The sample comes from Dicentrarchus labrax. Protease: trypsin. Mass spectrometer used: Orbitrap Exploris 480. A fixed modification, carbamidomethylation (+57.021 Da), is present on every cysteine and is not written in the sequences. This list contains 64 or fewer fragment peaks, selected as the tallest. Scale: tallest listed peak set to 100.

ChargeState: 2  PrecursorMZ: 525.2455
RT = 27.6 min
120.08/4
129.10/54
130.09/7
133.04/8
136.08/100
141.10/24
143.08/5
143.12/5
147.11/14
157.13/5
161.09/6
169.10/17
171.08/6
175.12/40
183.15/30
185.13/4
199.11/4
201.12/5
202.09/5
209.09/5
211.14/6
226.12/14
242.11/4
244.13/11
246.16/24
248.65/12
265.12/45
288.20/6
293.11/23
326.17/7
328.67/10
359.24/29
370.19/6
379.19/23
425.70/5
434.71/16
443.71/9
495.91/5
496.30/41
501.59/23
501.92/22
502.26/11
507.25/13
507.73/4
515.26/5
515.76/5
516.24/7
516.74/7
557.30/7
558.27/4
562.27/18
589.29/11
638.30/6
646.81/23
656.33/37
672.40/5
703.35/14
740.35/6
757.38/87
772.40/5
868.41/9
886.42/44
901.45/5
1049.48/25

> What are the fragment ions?
* 133.04 = immonium C(cam)
* 136.08 = immonium Y
* 157.13 = LA-CO internal
* 175.12 = y1
* 185.13 = LA internal
* 246.16 = y2
* 248.65 = y4²⁺
* 265.12 = a2
* 293.11 = b2
* 328.67 = y5²⁺
* 359.24 = y3
* 370.19 = y6-H2O²⁺
* 379.19 = y6²⁺
* 434.71 = y7-H2O²⁺
* 443.71 = y7²⁺
* 496.30 = y4
* 516.24 = prec-H2O²⁺
* 516.74 = prec-H2O²⁺ iso1
* 656.33 = y5
* 740.35 = y6-NH3
* 757.38 = y6
* 868.41 = y7-H2O
* 886.42 = y7
* 1049.48 = prec

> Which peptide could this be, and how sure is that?
YETCHLAR, probability 99%

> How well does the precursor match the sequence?
Calc. m/z 525.2453, error +0.4 ppm.

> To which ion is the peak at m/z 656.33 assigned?
The ion observed at m/z 656.33 is y5. It represents the last 5 residues (CHLAR), charge 1+.

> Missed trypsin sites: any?
Missed cleavages: none.

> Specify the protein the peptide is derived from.
Serotransferrin (A0A8C4EL87), residues 290 to 297 (not unique: other genes encoding it, 6).